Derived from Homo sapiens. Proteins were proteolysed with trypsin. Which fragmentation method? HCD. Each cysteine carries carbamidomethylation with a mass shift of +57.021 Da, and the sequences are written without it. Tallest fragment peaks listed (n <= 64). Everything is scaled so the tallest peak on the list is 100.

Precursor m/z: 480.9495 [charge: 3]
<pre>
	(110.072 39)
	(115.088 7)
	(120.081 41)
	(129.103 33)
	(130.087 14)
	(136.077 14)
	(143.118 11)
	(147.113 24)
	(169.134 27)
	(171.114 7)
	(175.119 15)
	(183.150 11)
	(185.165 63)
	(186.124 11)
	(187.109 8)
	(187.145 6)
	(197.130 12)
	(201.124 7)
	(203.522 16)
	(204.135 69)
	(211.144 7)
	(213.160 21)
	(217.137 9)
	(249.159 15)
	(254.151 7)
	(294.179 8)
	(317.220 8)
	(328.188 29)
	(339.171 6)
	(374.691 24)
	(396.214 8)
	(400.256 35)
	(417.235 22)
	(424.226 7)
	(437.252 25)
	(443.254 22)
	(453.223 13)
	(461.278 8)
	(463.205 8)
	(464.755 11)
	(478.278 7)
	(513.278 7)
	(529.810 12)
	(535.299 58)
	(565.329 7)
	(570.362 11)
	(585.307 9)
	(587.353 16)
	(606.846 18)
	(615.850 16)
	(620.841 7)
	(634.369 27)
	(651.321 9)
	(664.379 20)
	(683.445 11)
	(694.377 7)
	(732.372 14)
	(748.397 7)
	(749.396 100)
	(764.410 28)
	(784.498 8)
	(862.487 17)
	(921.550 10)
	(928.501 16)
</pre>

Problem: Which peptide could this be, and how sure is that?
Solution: LPTAHHTLGLPVGK 0.99

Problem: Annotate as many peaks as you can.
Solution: 110.07: immonium H | 129.10: y1-H2O | 130.09: y1-NH3 | 147.11: y1 | 183.15: a2 | 186.12: y2-H2O | 187.11: y2-NH3 | 204.14: y2 | 211.14: b2 | 254.15: internal PVG | 294.18: b3-H2O | 400.26: y4 | 443.25: y13^3 | 461.28: y9^2 | 464.76: b9^2 | 529.81: y10^2 | 565.33: y11^2 | 570.36: y6 | 606.85: y12-H2O^2 | 615.85: y12^2 | 664.38: y13^2 | 683.45: y7 | 784.50: y8 | 921.55: y9 | 928.50: b9